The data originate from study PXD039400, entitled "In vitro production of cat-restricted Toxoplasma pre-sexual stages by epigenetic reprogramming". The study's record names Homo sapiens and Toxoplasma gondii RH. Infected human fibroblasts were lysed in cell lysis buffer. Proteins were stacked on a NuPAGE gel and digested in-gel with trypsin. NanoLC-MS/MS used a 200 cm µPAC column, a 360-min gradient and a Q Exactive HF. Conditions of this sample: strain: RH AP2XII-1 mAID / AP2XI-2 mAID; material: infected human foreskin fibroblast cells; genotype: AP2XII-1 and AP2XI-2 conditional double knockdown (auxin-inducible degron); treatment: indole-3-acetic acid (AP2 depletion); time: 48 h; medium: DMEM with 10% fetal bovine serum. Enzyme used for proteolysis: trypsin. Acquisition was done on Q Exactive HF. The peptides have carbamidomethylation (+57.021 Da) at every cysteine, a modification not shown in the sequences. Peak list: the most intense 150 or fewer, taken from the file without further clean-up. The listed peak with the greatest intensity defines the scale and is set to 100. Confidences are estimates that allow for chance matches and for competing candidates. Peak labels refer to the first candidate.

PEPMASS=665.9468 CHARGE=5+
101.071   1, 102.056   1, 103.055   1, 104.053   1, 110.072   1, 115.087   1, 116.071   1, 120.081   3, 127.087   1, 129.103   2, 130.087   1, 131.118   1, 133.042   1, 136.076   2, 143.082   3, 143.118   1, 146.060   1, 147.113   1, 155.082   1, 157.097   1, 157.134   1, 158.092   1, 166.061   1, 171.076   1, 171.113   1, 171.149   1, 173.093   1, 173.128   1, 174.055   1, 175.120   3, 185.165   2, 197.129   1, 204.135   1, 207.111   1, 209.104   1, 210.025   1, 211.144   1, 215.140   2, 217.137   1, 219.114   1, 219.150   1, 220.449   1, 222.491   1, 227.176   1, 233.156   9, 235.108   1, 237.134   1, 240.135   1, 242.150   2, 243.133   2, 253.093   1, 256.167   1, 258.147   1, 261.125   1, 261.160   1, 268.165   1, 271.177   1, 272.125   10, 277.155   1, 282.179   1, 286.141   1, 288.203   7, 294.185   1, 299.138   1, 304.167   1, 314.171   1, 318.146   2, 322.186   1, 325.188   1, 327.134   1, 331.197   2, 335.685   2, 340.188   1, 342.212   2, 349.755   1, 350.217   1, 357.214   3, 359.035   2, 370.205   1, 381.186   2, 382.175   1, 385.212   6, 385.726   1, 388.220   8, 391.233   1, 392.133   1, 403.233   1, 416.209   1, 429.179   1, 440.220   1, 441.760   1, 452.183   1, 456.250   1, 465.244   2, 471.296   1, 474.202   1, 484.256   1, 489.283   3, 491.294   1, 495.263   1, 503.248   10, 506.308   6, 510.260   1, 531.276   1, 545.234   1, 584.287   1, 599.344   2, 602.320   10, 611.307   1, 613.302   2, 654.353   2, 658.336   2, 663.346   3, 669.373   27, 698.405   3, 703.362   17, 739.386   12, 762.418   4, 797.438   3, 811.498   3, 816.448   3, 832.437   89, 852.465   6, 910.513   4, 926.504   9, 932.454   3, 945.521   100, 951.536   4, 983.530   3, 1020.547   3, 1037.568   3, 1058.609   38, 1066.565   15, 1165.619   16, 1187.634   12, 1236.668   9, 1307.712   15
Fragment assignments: y1 = 147.113, y3 = 331.197, y4 = 388.220, y5 = 503.248, y6 = 602.320, y7 = 703.362, y8 = 816.448, b3 = 350.217, b4 = 465.244, b7 = 797.438, b8 = 910.513, y1-H2O = 129.103, y1-NH3 = 130.087, y3-NH3 = 314.171, y3-H2O^2 = 157.097, y4-H2O = 370.205, y9-H2O = 926.504, a2 = 185.165, Imm-Q = 101.071, Imm-E = 102.056, Imm-M = 104.053, Imm-H = 110.072, Imm-F = 120.081
Putative IDs:
1. IVHDKFGIVEGLM[Oxidation]TTVHAMTANQLTVDGPSK (confidence 0.45)
2. IVHDKFGIVEGLMTTVHAM[Oxidation]TANQLTVDGPSK (confidence 0.40)
These differ only in where the modification sits.